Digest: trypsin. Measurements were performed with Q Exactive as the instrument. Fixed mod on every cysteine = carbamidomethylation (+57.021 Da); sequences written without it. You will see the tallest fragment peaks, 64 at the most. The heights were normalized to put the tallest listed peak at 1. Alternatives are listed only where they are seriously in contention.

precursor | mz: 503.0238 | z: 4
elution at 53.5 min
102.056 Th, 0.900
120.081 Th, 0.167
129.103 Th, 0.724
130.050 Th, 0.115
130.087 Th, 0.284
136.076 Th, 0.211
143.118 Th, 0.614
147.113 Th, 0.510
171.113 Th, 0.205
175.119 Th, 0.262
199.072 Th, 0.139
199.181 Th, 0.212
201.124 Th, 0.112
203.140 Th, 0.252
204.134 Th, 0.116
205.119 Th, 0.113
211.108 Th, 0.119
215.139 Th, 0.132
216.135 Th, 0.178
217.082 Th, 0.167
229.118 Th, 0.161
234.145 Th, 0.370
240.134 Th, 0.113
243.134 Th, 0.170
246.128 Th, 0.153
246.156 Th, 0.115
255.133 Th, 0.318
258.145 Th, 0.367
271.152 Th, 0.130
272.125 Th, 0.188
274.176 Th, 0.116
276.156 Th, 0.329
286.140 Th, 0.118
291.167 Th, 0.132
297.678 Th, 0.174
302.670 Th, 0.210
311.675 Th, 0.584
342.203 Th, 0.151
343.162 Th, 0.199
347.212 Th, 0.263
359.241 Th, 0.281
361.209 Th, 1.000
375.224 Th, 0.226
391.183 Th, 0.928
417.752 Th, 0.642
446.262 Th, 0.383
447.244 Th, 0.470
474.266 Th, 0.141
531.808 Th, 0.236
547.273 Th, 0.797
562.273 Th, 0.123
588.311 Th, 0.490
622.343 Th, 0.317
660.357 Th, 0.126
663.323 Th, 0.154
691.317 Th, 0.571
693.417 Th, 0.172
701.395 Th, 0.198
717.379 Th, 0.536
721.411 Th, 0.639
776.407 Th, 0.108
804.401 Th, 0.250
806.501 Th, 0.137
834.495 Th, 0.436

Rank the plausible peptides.
RNHTLVLLDTEGLGDVEK
Certainty: almost certain, 99%

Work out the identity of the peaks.
102.06 imm E, 129.10 y1-H2O, 130.09 y1-NH3, 143.12 internal-GL-CO, 147.11 y1, 171.11 internal-GL, 199.07 internal-DT-H2O, 201.12 internal-LD-CO, 215.14 internal-TL, 217.08 internal-DT, 229.12 internal-LD, 246.13 b4-H2O^2+, 255.13 b4^2+, 258.15 y2-H2O, 271.15 b2, 272.13 internal-GDV, 276.16 y2, 286.14 internal-LGD, 302.67 b5-H2O^2+, 311.68 b5^2+, 342.20 internal-LLD, 343.16 internal-GLGD, 361.21 b6^2+, 375.22 y3, 391.18 b3-NH3, 417.75 b7^2+, 531.81 b9^2+, 547.27 y5, 622.34 b5, 660.36 y6, 693.42 a6, 717.38 y7, 721.41 b6, 806.50 a7, 834.50 b7

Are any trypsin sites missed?
Yes, 1; the enzyme did not cut after R1.

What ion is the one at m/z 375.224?
The ion observed at m/z 375.224 is y3. It represents the last 3 residues (VEK), charge 1+.